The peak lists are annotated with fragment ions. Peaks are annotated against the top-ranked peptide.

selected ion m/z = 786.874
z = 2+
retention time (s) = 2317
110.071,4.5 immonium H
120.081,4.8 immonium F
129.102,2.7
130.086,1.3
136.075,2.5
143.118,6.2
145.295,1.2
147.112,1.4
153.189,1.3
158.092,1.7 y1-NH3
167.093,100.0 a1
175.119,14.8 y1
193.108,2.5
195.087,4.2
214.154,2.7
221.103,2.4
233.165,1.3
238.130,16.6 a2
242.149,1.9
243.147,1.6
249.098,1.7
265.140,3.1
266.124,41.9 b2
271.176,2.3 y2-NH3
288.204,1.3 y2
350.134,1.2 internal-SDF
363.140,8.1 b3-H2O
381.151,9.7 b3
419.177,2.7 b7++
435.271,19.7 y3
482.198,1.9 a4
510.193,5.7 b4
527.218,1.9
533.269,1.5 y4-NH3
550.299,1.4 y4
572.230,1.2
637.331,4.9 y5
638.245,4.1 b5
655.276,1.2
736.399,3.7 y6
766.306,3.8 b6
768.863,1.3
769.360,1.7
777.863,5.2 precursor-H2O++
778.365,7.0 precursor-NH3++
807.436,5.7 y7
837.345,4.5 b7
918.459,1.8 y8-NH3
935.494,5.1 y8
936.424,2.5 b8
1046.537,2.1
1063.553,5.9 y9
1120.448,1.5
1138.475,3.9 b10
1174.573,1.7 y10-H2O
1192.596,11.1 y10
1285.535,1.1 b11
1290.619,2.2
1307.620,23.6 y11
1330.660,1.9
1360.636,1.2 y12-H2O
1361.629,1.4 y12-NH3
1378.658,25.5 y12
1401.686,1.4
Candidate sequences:
* H[+57.0215]ADEQQAVSDFIR (prob. 75%)
* [+57.0215]-HADEQQAVSDFIR (prob. 15%)
Protein match: Ribose import ATP-binding protein RbsA 1 (rbsA1, Q8XAW7) | Protein's organism: Escherichia coli

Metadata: The sample analysed here came from Escherichia coli. Proteins were subjected to digestion with trypsin. The fragmentation method was HCD, and the measurements were made on Q Exactive.